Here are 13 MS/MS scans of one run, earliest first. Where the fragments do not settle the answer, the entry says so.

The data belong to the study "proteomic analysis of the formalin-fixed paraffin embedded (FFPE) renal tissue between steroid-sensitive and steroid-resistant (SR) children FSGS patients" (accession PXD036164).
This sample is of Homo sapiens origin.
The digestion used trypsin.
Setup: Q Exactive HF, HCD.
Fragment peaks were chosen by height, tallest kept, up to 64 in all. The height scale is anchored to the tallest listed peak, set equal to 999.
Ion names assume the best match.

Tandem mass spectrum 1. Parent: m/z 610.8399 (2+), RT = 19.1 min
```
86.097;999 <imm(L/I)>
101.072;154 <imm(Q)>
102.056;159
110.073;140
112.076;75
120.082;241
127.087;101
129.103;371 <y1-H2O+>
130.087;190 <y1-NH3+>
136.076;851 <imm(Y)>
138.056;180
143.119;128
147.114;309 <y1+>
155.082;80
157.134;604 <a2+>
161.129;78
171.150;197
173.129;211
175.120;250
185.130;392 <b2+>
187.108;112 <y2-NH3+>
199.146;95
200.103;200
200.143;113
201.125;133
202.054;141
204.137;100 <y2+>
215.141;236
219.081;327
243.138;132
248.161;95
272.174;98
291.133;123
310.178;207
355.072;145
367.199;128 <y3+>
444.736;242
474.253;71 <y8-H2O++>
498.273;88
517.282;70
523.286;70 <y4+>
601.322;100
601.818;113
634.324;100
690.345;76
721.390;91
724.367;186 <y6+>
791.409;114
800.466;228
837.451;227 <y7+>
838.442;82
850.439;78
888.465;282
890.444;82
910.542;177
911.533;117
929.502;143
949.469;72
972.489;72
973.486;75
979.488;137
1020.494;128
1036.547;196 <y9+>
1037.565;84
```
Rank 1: AIAQLNSK(fo)YGK - 90%

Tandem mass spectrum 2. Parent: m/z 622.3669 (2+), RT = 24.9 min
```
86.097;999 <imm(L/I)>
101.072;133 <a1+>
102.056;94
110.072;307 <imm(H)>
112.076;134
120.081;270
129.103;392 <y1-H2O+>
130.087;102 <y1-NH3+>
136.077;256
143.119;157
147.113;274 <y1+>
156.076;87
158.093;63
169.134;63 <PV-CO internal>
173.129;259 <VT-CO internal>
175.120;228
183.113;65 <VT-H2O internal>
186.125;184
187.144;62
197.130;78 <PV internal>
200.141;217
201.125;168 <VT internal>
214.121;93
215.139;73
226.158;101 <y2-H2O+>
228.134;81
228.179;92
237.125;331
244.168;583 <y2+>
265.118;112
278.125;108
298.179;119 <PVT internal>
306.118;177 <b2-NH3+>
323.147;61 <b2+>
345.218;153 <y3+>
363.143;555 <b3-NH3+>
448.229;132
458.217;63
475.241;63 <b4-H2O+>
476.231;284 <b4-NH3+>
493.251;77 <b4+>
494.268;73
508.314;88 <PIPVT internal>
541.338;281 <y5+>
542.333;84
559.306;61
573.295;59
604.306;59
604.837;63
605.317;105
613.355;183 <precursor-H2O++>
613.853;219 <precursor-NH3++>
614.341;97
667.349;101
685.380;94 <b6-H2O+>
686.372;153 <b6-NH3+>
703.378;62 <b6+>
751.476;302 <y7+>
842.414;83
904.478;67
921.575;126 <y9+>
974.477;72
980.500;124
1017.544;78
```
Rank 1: QH(cam)GIPIPVTPK - 70% or anything else - 30%

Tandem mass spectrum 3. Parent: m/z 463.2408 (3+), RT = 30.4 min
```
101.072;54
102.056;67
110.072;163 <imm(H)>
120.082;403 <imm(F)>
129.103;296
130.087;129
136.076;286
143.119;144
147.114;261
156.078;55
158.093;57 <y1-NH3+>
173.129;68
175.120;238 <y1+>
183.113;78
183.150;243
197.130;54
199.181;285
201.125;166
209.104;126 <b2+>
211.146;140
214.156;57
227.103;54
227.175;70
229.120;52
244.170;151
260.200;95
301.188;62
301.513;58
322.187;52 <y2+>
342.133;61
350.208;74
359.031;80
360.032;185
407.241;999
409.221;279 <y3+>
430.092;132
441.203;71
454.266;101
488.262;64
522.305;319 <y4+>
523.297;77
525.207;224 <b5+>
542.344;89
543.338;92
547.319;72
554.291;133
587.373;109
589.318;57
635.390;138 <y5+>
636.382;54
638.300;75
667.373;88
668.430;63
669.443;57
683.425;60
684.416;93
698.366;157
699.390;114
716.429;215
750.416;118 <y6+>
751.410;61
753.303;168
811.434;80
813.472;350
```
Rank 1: AHSNN(deam)IDIISFR - 55% or AHSN(deam)NIDIISFR - 40%
Positional isomers that this scan does not fully resolve.

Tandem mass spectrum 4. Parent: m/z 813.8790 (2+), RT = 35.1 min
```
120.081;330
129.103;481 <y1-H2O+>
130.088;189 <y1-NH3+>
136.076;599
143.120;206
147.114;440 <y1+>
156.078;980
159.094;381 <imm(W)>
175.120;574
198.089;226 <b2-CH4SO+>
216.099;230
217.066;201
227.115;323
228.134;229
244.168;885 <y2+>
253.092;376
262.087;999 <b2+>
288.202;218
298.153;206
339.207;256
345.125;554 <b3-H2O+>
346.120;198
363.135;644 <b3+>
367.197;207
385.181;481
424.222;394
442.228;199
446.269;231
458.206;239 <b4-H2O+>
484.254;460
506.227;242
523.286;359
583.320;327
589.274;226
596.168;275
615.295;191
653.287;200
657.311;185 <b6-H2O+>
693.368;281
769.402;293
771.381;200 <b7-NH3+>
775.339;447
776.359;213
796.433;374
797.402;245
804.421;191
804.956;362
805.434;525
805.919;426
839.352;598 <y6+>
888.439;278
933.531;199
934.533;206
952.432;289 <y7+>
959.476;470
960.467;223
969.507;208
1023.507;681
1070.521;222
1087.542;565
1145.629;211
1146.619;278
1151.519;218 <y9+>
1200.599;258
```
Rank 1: M(ox)NTLQAIWMM(diox)DPK - 40% or M(ox)NTLQAIWM(diox)MDPK - 35% or M(ox)NTLQAIW(diox)MMDPK - 15%
Positional isomers that this scan does not fully resolve.

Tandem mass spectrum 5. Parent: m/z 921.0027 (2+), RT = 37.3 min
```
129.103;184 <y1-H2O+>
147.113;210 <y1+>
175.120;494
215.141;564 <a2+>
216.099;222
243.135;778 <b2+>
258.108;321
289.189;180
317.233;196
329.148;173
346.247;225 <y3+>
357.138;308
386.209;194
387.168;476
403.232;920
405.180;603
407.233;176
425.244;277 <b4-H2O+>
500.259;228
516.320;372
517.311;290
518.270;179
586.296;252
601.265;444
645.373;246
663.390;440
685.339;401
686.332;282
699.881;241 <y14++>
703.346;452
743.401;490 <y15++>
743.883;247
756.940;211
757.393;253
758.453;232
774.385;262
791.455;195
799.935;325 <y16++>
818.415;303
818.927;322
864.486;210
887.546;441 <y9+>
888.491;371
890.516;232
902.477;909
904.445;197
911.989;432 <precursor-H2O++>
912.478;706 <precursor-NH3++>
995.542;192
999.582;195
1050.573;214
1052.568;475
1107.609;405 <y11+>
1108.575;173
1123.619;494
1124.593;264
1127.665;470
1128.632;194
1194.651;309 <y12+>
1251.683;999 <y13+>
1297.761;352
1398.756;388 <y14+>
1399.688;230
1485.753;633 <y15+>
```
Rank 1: EIISFGSGYGGNSLLGK(me)K - 85% or anything else - 15%

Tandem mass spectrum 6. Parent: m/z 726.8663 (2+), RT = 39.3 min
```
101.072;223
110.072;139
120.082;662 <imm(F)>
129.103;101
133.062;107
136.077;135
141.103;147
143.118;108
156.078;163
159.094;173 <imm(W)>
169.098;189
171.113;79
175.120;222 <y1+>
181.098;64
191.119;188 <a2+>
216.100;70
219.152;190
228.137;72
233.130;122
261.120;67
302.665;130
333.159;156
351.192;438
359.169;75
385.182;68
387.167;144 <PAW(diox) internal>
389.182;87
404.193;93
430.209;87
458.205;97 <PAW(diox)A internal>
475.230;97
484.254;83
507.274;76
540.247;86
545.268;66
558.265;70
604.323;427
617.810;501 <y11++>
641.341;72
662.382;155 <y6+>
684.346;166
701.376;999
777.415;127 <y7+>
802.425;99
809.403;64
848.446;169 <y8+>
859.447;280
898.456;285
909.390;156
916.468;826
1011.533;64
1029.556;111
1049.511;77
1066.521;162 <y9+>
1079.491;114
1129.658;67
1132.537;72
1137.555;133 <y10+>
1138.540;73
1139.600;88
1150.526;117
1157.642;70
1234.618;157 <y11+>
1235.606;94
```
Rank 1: AFPAW(diox)ADTSVLSR - 90%

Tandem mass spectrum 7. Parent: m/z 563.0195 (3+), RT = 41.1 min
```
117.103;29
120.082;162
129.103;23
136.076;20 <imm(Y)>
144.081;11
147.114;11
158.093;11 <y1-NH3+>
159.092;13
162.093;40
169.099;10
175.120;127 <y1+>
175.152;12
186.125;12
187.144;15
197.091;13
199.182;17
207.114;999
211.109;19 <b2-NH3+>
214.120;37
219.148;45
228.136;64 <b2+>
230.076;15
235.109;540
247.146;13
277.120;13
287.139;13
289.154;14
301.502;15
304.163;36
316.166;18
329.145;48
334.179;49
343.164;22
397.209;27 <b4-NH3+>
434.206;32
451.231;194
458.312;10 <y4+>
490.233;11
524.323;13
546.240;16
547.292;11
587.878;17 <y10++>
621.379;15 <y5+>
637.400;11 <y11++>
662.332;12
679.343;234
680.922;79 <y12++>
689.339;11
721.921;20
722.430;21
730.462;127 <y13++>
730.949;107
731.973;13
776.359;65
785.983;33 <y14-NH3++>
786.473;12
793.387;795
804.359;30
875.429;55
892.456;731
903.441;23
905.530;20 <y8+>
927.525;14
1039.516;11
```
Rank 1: VQVSVLK(me2)GQVYILGR - 40% or anything else - 60%

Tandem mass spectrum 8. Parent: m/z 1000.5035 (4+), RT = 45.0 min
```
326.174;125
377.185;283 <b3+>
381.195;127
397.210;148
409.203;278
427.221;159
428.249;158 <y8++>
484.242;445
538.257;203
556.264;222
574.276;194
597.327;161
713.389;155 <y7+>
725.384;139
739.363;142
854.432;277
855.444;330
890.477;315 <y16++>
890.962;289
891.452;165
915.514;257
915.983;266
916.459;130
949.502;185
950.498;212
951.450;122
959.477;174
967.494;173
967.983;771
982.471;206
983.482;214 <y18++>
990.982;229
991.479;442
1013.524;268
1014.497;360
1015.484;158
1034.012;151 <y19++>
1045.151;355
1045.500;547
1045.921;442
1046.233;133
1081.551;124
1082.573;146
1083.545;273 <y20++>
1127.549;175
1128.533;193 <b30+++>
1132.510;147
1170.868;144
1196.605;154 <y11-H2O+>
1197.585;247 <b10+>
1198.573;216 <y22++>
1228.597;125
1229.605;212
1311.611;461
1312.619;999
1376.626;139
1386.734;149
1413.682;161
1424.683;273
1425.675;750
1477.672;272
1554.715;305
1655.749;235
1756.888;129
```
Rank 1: VYNLDFNPPHVHGIDDVTGEPLVQQEDDK(me)PEAVAAR - 20% or VYNLDFNPPHVHGIDDVTGE(me)PLVQQEDDKPEAVAAR - 5% or anything else - 75%
Positional isomers that this scan does not fully resolve.

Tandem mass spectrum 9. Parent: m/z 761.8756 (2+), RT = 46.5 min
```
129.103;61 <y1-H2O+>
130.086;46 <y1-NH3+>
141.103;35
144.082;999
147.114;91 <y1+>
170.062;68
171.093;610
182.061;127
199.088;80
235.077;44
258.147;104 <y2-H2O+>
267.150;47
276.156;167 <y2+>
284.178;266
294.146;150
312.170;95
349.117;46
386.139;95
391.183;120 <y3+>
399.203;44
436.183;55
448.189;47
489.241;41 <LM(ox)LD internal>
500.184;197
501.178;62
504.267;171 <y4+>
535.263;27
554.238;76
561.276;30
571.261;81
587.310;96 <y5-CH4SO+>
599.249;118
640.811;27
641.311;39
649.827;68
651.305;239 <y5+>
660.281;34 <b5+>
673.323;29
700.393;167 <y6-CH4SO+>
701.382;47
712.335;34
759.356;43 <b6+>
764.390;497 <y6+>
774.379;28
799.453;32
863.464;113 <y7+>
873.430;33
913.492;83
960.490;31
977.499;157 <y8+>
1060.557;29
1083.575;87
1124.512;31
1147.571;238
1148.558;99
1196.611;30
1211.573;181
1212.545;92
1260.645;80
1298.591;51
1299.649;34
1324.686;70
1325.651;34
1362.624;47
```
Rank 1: (fo)-WLSMNVLM(ox)LDEK - 90%

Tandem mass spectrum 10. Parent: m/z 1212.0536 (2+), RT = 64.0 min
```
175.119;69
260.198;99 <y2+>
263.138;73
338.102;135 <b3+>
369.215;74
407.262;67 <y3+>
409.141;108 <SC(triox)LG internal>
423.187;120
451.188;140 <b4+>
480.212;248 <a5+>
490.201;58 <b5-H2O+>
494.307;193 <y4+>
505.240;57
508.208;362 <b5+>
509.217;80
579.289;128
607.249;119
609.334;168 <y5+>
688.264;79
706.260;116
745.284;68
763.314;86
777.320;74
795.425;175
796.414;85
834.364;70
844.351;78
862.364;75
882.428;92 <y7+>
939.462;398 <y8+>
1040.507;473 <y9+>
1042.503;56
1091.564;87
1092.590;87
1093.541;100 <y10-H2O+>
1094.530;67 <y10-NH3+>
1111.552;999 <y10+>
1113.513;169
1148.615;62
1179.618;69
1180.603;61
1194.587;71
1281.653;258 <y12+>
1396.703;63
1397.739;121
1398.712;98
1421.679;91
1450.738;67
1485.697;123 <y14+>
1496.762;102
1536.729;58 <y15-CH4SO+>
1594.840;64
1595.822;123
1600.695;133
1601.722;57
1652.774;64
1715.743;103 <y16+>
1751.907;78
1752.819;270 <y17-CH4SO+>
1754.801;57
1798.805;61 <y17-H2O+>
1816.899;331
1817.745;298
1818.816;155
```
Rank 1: VSC(triox)LGVTDDGM(ox)AVATGSWDSFLK - 85% or anything else - 15%

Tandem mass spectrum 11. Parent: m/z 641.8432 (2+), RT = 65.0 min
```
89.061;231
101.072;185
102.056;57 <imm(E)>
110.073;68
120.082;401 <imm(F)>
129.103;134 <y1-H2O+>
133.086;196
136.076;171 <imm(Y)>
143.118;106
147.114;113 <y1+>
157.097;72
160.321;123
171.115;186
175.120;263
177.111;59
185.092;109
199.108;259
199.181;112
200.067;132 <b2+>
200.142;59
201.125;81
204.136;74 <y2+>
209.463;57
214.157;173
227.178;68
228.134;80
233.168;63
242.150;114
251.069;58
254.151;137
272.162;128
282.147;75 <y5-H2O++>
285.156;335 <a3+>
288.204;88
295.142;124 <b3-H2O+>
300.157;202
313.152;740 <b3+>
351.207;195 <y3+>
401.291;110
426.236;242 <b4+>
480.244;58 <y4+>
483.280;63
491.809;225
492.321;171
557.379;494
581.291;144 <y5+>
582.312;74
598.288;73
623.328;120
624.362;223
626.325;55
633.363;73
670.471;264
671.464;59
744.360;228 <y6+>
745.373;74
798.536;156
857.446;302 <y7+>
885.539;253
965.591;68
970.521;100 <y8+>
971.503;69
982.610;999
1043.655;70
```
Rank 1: (fo)-GNLLIYTEFGK - 85% or anything else - 15%

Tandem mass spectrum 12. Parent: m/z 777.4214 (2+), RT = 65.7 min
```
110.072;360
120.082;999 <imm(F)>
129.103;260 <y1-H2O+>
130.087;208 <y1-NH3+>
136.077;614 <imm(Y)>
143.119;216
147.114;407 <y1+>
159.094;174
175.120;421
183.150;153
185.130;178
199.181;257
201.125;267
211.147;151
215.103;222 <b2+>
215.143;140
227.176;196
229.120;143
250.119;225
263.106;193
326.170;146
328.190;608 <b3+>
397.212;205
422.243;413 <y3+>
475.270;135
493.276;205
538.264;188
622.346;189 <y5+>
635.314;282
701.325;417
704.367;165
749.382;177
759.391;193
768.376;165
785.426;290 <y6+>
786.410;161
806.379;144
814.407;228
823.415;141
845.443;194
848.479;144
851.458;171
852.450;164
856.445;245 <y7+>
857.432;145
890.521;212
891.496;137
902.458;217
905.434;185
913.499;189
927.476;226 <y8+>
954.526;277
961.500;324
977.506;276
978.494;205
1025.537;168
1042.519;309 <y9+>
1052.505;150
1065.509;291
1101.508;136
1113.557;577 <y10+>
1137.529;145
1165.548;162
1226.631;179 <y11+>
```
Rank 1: VDIIADAAYSIFQK - 99%

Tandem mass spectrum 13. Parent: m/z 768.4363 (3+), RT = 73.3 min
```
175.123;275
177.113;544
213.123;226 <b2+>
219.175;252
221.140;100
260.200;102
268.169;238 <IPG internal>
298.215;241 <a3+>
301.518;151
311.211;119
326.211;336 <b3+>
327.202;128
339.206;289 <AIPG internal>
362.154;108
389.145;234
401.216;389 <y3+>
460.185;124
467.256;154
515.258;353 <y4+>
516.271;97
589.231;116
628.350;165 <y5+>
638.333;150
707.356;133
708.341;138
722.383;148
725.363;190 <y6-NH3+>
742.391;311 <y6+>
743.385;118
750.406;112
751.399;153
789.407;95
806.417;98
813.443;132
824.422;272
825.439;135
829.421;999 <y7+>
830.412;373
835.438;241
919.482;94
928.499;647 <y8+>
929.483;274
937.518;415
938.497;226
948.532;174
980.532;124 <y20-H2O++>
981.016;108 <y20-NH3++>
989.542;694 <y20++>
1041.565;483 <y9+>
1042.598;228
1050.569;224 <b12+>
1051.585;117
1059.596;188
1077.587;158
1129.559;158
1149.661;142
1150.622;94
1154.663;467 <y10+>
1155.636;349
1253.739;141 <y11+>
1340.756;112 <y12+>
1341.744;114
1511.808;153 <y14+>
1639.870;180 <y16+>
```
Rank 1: (fo)-IAIPGLAGAGNSVLLVSNLNPER - 80% or anything else - 20%